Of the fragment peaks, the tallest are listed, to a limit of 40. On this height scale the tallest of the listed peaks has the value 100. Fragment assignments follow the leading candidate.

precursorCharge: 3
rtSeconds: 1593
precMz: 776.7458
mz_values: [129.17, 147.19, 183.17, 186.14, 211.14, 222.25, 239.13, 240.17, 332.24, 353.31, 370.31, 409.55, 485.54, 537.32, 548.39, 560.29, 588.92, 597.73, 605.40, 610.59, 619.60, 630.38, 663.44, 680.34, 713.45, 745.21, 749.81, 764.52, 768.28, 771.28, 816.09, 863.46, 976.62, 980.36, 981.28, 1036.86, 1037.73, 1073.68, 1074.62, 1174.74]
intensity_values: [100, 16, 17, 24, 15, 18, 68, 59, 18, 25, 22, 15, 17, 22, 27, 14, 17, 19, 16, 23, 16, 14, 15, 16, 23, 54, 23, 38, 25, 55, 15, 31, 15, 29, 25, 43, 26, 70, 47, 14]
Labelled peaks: y1-H2O+ or b2++ at 129.17, y1+ at 147.19, b2-H2O+ at 239.13, y3+ or y6++ at 332.24, b3-NH3+ at 353.31, b3+ at 370.31, y10++ at 537.32, y5+ at 548.39, b12-H2O++ at 619.60, y6+ at 663.44, y7+ at 764.52, y15++ at 816.09, y8+ at 863.46, y9+ at 976.62, y19++ at 980.36, y20++ at 1036.86, y10+ at 1073.68, y10+ isotope at 1074.62, y11+ at 1174.74
Peptide: QKIGATVHAM[Oxidation]TTPLVTDSEGKK 99%
Modified residues: oxidation on M10 | Elemental formula: C99H170N28O34S | Calculated monoisotopic mass: 2327.2155 Da | Precursor error: +0.0 ppm | Intensity explained: 55% | Organism: Mycolicibacterium smegmatis | Observed mass: 2327.216 Da | Stretches of unproven order: Q1-K2, G4-V7, H8-T11, S18-K21

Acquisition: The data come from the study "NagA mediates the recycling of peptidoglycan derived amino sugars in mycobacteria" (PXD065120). Sample organism: Mycolicibacterium smegmatis. Experimental condition: material: whole cells; medium: Middlebrook 7H9; time: mid-exponential phase (OD600 0.8); genotype: wild type. The protease here was trypsin. The instrument in this experiment was Orbitrap Fusion. Expect fragment mass errors of up to 0.5 m/z.